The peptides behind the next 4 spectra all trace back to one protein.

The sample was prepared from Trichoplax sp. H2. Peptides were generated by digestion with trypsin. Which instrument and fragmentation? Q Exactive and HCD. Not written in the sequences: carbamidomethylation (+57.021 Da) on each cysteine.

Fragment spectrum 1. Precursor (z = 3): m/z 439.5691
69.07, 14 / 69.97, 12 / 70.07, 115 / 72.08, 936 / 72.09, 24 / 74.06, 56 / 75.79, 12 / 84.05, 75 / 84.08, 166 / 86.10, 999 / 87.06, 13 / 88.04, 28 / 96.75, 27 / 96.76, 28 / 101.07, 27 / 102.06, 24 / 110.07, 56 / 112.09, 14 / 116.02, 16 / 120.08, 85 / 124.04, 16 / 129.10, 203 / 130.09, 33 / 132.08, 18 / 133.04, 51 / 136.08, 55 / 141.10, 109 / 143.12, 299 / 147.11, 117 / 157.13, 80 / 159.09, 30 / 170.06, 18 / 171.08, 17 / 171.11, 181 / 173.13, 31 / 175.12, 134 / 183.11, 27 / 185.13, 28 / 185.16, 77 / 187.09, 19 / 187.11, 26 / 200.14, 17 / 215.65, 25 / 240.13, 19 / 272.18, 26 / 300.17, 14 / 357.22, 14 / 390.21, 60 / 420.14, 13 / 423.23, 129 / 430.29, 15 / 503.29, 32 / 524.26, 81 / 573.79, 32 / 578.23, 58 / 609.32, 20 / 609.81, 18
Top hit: VAVSDVNSDVRR
Estimated probability: 99%
Assignments: {"immonium V": 72.08, "a2": 143.12, "b2": 171.11, "y1": 175.12, "y7^2": 423.23, "y9^2": 524.26, "y10^2": 573.79, "immonium D": 88.04, "y3^2": 215.65, "y11^2": 609.32, "y3": 430.29, "b4": 357.22, "immonium R-17": 112.09, "immonium N": 87.06}

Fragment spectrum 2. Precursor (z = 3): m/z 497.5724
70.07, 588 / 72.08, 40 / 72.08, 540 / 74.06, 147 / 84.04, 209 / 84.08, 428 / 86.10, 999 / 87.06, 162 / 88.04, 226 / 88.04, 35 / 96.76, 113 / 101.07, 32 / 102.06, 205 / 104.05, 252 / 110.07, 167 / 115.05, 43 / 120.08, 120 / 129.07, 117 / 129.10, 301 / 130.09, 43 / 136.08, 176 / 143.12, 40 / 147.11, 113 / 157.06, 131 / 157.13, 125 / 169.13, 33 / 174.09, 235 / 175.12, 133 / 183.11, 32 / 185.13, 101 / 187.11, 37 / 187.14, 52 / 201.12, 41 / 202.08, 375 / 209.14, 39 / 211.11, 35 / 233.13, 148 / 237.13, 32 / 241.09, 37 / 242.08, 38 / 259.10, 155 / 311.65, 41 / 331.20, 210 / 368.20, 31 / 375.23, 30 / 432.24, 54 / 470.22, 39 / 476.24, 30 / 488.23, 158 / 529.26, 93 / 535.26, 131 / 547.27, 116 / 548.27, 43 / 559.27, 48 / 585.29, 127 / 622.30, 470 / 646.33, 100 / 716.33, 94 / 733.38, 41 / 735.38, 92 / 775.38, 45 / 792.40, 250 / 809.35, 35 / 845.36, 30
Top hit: KTEEPMEVDTPSK
Estimated probability: 99%
Assignments: {"immonium P": 70.07, "immonium V": 72.08, "immonium K-17": 84.08, "y1-18": 129.10, "immonium M": 104.05, "immonium D": 88.04, "y3": 331.20, "immonium E-18": 84.04, "immonium E": 102.06, "b4": 488.23, "y1^2": 74.06, "b5": 585.29, "y5": 547.27, "y1": 147.11, "y6": 646.33, "b6": 716.33, "y5-18": 529.26, "y4": 432.24, "y7": 775.38, "y1-17": 130.09, "b4-18": 470.22, "b7": 845.36}

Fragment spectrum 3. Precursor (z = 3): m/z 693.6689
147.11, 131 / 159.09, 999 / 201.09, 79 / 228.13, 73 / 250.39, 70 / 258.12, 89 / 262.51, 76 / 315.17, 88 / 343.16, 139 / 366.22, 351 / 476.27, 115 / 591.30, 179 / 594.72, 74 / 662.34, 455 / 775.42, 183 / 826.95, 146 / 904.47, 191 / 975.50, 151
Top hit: LNDVVDDFWAEIADSIEK
Estimated probability: 99%
Assignments: {"immonium W": 159.09, "y6": 662.34, "y8": 904.47, "y7": 775.42, "y5": 591.30, "y9": 975.50, "b3": 343.16, "y1": 147.11, "y4": 476.27, "WA internal": 258.12, "a3": 315.17, "AE internal": 201.09, "b2": 228.13}

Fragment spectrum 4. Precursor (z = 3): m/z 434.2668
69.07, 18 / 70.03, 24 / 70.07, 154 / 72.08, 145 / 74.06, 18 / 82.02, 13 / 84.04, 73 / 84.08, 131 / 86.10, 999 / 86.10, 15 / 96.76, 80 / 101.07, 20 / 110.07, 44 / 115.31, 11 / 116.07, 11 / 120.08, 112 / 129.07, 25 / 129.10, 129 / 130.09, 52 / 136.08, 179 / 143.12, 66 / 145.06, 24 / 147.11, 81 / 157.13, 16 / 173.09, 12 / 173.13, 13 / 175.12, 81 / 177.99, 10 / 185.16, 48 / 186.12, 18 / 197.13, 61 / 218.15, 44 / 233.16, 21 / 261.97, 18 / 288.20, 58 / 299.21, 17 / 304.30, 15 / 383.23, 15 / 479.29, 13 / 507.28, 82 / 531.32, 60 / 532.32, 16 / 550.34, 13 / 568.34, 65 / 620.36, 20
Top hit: GKIPTAILSTTAK
Estimated probability: 99%
Assignments: {"immonium L/I": 86.10, "immonium P": 70.07, "immonium K-17": 84.08, "y1-18": 129.10, "y5": 507.28, "y1": 147.11, "b6": 568.34, "y1-17": 130.09, "y2": 218.15, "y6": 620.36, "b2": 186.12, "y1^2": 74.06, "b3": 299.21, "IPTA internal": 383.23, "b5-18": 479.29, "b6-18": 550.34, "TA internal": 173.09}

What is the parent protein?
26S proteasome non-ATPase regulatory subunit 1 (TRIADDRAFT_64198, B3S5N5, Trichoplax adhaerens).

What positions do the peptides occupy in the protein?
LNDVVDDFWAEIADSIEK (28-45), VAVSDVNSDVRR (617-628), GKIPTAILSTTAK (838-850), KTEEPMEVDTPSK (870-882).

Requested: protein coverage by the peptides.
Coverage by residue: 56 of 973 (6%).